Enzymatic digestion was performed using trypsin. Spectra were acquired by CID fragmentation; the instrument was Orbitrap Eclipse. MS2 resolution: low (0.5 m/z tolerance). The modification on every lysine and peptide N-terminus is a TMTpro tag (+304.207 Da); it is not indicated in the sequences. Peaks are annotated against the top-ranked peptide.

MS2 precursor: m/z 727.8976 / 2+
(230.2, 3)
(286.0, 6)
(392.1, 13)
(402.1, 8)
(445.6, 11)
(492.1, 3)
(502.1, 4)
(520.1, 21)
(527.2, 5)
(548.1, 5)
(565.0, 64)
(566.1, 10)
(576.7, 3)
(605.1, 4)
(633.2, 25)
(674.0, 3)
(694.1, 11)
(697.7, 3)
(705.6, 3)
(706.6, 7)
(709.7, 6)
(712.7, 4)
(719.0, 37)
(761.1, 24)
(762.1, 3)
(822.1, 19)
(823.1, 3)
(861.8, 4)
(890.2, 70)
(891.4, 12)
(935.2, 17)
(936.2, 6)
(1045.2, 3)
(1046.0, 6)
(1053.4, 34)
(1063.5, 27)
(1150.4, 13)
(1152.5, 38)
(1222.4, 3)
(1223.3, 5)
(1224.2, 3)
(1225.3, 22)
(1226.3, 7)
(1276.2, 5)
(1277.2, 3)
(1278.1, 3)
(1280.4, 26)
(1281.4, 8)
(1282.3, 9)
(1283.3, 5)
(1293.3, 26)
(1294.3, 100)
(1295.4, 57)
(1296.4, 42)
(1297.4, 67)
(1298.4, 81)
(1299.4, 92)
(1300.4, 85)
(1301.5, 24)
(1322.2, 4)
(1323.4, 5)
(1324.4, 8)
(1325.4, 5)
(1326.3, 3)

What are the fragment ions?
m/z 890.2: b5
m/z 565.0: y4
m/z 1152.5: b7
m/z 719.0: prec-H2O^2
m/z 1053.4: b6
m/z 1063.5: y8
m/z 1280.4: b8
m/z 633.2: b3
m/z 761.1: b4
m/z 520.1: b2
m/z 822.1: y6
m/z 935.2: y7
m/z 392.1: b1
m/z 891.4: b5 isotope
m/z 694.1: y5
m/z 566.1: y4 isotope
m/z 402.1: y3
m/z 1281.4: b8 isotope
m/z 286.0: y2-NH3
m/z 936.2: y7 isotope
m/z 548.1: y4-NH3
m/z 605.1: a3
m/z 502.1: b2-H2O
m/z 762.1: b4 isotope
m/z 492.1: a2
m/z 823.1: y6 isotope
m/z 1045.2: y8-H2O

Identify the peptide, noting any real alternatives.
1. SQLQEYVQR [near certain, 99%]

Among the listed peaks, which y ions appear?
y3, y4, y5, y6, y7 and y8.

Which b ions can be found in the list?
b1, b2, b3, b4, b5, b6, b7 and b8.